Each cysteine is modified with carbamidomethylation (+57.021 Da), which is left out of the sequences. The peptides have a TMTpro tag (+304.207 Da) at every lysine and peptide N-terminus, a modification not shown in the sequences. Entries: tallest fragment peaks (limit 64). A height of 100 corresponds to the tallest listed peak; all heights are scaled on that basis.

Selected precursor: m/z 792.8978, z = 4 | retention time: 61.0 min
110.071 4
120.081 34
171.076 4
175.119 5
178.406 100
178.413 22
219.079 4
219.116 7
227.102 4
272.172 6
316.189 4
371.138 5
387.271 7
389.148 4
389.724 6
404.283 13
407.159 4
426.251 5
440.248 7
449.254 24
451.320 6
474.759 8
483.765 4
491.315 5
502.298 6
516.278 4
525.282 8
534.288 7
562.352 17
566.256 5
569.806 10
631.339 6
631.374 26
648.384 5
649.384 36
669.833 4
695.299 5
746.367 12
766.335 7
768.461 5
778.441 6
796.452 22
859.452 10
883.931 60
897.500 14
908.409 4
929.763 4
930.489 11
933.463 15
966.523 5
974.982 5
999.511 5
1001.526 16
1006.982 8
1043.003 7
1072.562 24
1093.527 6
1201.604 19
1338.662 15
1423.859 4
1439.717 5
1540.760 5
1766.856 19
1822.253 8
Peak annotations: {"110.071": "immonium H", "120.081": "immonium F", "175.119": "y1", "219.079": "int. AM(ox)", "227.102": "int. PE", "387.271": "y3", "404.283": "b1", "407.159": "int. STAM(ox)", "491.315": "b2", "502.298": "y4", "562.352": "b3", "566.256": "int. PETTH", "631.339": "y5", "631.374": "b4-H2O", "649.384": "b4", "669.833": "y12 2+", "695.299": "int. PETTHE", "746.367": "y6", "768.461": "a5", "778.441": "b5-H2O", "796.452": "b5", "859.452": "y7", "883.931": "y16 2+", "897.500": "b6", "930.489": "y8", "933.463": "y17 2+", "966.523": "b7-H2O", "974.982": "y18-CH4SO 2+", "1001.526": "y9", "1006.982": "y18 2+", "1072.562": "y10", "1201.604": "y11", "1338.662": "y12", "1439.717": "y13", "1540.760": "y14", "1766.856": "y16"}
Ranking:
1. VSASFTSTAM(ox)VPETTHEAAAIDEDVLR	firm
Mods: oxidation on M10
Formula: C129[13C]7H219N33[15N]2O49S
Calculated mass: 3167.5617 Da
Explained intensity: 61%
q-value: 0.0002
Organism: Homo sapiens
Neutral mass: 3167.562 Da

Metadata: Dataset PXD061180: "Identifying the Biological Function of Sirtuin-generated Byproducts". Species of origin: Homo sapiens. The sample: strain: HCT116; material: cell lysate; extract: soluble fraction after 48-58 °C heat gradient; multiplexed treatments: water control, O-acetyl-ADP-ribose, ADP-ribose, nicotinamide, NAD, AMP (1 mM each). The proteins were cleaved with trypsin. Instrument: Orbitrap Fusion Lumos; fragmentation: HCD.